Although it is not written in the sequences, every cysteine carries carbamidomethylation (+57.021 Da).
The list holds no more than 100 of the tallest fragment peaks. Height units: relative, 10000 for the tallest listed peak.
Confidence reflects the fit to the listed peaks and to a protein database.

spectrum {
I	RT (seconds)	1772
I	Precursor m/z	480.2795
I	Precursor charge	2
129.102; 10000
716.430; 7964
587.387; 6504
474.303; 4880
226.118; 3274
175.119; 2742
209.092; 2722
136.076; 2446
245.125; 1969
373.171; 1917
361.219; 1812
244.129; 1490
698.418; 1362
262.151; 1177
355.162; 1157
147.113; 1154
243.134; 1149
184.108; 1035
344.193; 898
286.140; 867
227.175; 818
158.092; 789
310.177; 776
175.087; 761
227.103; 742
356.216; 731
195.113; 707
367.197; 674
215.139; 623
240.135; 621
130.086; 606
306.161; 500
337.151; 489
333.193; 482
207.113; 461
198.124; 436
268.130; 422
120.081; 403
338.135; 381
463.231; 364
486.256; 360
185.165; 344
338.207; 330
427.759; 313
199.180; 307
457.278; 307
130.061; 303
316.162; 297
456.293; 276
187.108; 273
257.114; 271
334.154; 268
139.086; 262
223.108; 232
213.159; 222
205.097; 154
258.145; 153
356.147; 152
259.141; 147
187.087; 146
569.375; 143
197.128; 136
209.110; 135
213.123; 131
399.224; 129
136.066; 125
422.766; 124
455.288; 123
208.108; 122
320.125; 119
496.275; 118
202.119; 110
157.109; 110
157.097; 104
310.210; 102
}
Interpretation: DKEILVSR
Chance of being right: 99%
Other contenders: none found
Mods: none
Precursor error: -0.3 ppm
Explained intensity: 59%
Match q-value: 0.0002
Organism: Treponema denticola
Peak annotations: y1-H2O = 157.109; y1-NH3 = 158.092; y1 = 175.119; int. LV-CO = 185.165; int. VS = 187.108; int. IL-CO = 199.180; int. LV = 213.159; int. EI-CO = 215.139; b2-H2O = 226.118; b2-NH3 = 227.103; int. IL = 227.175; int. KE-H2O = 240.135; int. EI = 243.134; b2 = 244.129; y2-NH3 = 245.125; int. KE = 258.145; y2 = 262.151; int. EIL-H2O = 338.207; y3-NH3 = 344.193; b3-H2O = 355.162; b3-NH3 = 356.147; int. EIL = 356.216; y3 = 361.219; b3 = 373.171; y7++ = 422.766; int. EILV = 455.288; y4-H2O = 456.293; y4-NH3 = 457.278; y4 = 474.303; b4 = 486.256; y5-H2O = 569.375; y5 = 587.387; y6 = 716.430

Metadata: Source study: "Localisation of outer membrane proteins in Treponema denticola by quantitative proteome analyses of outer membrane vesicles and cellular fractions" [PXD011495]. This sample is of Treponema denticola ATCC 35405 origin. Protease: trypsin. MS used: Q Exactive.